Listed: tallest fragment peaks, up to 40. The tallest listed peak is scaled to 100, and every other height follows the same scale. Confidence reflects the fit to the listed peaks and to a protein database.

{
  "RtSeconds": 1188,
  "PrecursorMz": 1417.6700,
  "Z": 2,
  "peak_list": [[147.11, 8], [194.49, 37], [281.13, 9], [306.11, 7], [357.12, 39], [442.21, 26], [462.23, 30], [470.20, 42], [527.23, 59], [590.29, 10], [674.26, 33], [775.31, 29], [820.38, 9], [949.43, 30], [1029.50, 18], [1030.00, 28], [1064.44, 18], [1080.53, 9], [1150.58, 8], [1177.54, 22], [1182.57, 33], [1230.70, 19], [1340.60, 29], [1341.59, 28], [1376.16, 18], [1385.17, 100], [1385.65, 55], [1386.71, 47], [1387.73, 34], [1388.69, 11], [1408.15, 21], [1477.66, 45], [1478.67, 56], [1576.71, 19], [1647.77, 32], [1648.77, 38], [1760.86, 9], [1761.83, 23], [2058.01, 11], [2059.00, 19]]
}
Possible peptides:
1) Q(deam)NMIGMTPTVIAVHYLDETEQWEK (likely)
2) QN(deam)MIGMTPTVIAVHYLDETEQWEK (unlikely)
Source protein: Complement C3 (C3, P01024) | Protein's organism: Homo sapiens | Observed mass: 2833.325 Da
Fragment matches (best match):
147.11  y1
462.23  y3
590.29  y4
820.38  y6
949.43  y7
1064.44  y8
1177.54  y9
1340.60  y10
1477.66  y11
1576.71  y12
1647.77  y13
1760.86  y14
2058.01  y17
1029.50  y17^2
357.12  b3-H2O
470.20  b4-H2O
527.23  b5-H2O
1030.00  y17^2 iso1
1478.67  y11 iso1
1648.77  y13 iso1
2059.00  y17 iso1

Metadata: Species sampled: Homo sapiens. Sample conditions: material: serum. Fragmentation was carried out by HCD.